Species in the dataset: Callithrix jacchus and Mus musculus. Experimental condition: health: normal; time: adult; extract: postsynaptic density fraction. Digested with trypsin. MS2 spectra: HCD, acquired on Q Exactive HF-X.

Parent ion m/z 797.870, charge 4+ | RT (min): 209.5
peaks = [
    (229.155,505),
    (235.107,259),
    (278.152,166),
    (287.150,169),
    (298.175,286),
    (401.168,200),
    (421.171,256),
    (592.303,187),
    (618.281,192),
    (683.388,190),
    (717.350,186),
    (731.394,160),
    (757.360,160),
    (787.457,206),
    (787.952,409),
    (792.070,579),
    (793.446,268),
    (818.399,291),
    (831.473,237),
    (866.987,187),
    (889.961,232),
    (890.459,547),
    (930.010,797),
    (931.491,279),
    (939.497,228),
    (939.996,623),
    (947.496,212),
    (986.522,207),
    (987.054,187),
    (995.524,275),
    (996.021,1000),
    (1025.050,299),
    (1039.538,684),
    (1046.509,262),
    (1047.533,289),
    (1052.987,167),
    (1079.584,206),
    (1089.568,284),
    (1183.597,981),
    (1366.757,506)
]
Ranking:
- YQHTGAVLDC[+58.0055]AFYDPTHAWSGGLDHQLK [0.60]
Ion assignments: b7 (757.360)